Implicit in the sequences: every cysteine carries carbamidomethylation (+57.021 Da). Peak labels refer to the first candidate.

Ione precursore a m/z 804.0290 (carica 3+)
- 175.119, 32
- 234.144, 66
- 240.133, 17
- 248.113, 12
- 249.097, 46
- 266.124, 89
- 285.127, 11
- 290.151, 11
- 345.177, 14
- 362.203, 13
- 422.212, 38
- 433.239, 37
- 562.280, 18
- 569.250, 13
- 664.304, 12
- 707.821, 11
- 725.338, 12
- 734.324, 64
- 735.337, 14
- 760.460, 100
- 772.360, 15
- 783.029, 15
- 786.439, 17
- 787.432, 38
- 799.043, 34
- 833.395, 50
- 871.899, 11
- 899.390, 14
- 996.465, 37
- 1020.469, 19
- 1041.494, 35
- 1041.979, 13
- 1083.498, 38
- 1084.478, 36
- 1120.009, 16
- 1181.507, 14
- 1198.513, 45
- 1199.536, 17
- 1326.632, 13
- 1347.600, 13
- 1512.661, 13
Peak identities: no ion series assigned
Candidates: no reliable match
Measured neutral mass: 2409.065 Da

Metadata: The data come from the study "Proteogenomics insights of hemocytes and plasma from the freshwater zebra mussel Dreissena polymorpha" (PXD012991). Sample origin: Dreissena polymorpha. Peptides were generated by digestion with trypsin. These spectra were measured on Q Exactive.